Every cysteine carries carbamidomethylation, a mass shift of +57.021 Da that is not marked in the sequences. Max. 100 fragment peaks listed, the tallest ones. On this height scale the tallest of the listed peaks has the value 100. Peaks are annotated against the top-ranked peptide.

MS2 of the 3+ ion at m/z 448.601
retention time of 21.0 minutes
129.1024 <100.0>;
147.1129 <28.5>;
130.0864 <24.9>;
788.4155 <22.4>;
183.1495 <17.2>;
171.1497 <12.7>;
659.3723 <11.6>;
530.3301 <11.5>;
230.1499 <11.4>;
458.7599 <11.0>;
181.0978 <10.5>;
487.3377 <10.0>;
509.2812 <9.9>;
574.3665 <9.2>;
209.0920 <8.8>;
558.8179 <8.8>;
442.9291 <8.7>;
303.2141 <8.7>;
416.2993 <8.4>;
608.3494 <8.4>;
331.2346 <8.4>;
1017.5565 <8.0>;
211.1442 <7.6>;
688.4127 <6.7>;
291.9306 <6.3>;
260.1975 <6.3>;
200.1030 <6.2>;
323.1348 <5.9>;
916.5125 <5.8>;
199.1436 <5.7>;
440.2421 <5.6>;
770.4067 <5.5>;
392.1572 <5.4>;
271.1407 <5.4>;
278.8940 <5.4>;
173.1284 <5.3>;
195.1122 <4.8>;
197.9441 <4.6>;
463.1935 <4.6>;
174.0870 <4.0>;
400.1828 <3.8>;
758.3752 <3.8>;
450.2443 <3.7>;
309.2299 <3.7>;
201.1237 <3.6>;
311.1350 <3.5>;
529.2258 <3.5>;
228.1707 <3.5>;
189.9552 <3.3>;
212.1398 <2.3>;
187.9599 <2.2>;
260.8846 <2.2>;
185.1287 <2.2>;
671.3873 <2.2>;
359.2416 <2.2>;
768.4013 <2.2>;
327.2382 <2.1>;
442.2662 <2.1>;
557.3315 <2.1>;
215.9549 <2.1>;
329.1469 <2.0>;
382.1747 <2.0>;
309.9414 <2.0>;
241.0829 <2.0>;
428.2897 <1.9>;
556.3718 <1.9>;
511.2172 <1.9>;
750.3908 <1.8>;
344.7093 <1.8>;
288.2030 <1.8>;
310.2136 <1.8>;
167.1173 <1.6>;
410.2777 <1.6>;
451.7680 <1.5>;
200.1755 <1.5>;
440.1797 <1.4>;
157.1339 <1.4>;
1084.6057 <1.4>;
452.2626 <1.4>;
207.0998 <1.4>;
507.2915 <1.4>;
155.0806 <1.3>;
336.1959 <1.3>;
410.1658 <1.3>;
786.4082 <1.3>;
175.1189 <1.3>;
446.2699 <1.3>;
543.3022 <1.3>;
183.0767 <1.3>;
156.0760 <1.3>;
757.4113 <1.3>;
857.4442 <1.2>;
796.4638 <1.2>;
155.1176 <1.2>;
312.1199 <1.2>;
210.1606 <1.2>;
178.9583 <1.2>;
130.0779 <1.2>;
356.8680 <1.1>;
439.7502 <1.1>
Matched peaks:
129.10,y1-H2O
130.09,y1-NH3
147.11,y1
155.12,b3-H2O²⁺
200.18,a2
210.16,b2-H2O
211.14,b2-NH3
228.17,b2
230.15,y4²⁺
260.20,y2
271.14,internal AQA
309.23,b3-H2O
310.21,b3-NH3
311.14,internal EAQ-H2O
327.24,b3
329.15,internal EAQ
331.23,y3
400.18,internal EAQA
410.28,b4-H2O
428.29,b4
442.27,y4-NH3
442.93,prec-NH3³⁺
450.24,y8-NH3²⁺
458.76,y8²⁺
507.29,b9²⁺
509.28,y9²⁺
530.33,y5
558.82,y10²⁺
608.35,y11²⁺
659.37,y6
770.41,y7-H2O
788.42,y7
796.46,b7-H2O
916.51,y8
1017.56,y9
1084.61,b10
Assignment: KVVTKEEAQAIK
Estimated probability: 0.99
Modifications: none
Formula: C59H106N16O19
Intensity explained: 59%
Bonds covered: 11 of 11
Neutral mass: 1342.781 Da

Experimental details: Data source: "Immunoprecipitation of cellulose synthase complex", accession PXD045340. Origin (species): Arabidopsis thaliana. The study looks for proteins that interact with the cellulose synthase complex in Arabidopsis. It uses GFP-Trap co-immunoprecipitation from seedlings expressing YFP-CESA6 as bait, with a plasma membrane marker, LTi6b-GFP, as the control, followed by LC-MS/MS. Sample conditions: material: seedlings; genotype: expressing LTi6b-GFP; treatment: control bait LTi6b-GFP; time: 10 days old; extract: GFP-Trap immunoprecipitation, on-bead trypsin digest. Proteins were digested with trypsin. These are HCD spectra acquired on Q Exactive.